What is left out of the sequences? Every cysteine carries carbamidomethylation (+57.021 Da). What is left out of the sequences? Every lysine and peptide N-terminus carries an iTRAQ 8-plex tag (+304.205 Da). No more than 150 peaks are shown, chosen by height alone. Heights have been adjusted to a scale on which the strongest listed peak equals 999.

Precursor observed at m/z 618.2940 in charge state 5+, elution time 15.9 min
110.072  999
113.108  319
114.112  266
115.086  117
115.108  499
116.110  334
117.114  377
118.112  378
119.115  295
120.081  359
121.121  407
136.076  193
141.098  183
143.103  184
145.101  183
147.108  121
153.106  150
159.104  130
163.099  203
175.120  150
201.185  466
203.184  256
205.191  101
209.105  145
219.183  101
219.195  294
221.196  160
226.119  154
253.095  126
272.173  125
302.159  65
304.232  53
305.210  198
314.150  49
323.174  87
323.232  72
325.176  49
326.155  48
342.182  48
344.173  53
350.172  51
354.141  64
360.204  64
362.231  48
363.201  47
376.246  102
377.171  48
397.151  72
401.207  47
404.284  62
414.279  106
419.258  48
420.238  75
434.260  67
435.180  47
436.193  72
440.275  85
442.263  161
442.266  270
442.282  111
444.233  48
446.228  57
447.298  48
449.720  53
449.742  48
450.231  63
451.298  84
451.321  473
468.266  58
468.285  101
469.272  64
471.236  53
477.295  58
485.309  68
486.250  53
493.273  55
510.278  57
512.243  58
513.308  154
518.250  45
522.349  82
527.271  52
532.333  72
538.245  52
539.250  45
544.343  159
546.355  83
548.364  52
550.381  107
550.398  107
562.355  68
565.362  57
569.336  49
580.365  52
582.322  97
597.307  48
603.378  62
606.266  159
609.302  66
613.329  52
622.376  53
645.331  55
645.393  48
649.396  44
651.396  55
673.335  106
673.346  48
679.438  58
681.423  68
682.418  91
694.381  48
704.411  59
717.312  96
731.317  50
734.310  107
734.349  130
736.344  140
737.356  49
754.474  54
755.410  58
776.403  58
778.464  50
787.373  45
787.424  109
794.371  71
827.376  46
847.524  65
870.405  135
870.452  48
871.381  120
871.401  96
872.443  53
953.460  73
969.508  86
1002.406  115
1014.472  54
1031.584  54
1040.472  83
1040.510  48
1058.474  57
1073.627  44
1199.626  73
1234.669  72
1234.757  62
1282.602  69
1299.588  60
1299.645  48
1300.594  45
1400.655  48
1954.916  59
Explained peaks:
110.072,Imm-H
113.108,reporter ion
114.112,reporter ion
115.108,reporter ion
116.110,reporter ion
117.114,reporter ion
118.112,reporter ion
119.115,reporter ion
121.121,reporter ion
175.120,y(1)+
272.173,y(2)+
305.210,whole tag
342.182,y(3)-NH3+
354.141,HDT internal
414.279,a(1)+
436.193,y(7)++
442.266,b(1)+
446.228,y(4)+
449.720,b(5)++
485.309,a(2)+
513.308,b(2)+
606.266,y(5)+
609.302,b(8)++
645.331,a(3)+
673.335,b(3)+
717.312,y(6)-NH3+
734.310,y(6)+
871.381,y(7)+
1002.406,y(8)+
1299.588,y(11)+
1300.594,y(11)+ isotope
1400.655,y(12)+
1954.916,b(15)-H2O+
What it could be: {"HACPQAFTFAHDTPSLMHQCSSPR": 0.99}
Mods: only the fixed ones
Chemical formula: C125[13C]7H199N40[15N]O39S3
Monoisotopic mass: 3086.4216 Da
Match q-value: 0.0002
Source protein: Osmotin-like protein (Ahy_A03g016759, A0A445E480)
Species: Arachis hypogaea
Observed mass: 3086.434 Da
Stretches of unproven order: P4-Q5, A6-T8, F9-D12, P14-L16

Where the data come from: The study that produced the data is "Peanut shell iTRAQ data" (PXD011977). The biological material was derived from Arachis hypogaea. Recorded for this sample: run type: fraction series; material: shell; extract: high-pH reversed-phase peptide fraction; itraq channels: mixed treatment conditions. Cleaved with trypsin. Instrument of acquisition: TripleTOF 5600.